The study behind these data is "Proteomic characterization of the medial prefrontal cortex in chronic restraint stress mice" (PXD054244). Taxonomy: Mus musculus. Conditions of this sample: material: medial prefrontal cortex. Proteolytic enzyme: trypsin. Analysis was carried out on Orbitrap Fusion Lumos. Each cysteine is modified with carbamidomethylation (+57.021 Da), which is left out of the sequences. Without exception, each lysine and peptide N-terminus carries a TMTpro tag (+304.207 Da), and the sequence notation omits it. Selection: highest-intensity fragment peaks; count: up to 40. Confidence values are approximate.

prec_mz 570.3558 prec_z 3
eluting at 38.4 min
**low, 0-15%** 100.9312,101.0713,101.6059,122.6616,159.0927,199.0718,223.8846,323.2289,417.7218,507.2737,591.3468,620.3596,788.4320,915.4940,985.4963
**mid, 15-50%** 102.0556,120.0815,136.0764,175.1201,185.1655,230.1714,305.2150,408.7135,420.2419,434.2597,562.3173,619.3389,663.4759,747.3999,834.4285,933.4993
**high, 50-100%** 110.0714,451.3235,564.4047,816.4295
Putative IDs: {"EQGQSVLVLK": "confident, 99%"}
Mods: only the fixed ones
Matched intensity: 57%
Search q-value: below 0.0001
Stretches of unproven order: none
Fragment ions:
imm(Q) 101.07
imm(E) 102.06
cleaved tag 305.22
b1 434.26
y1 451.32
b2 562.32
y2 564.40
a3 591.35
b3 619.34
y3 663.48
b4 747.40
b5-H2O 816.43
b5 834.43
b6-H2O 915.49
b6 933.50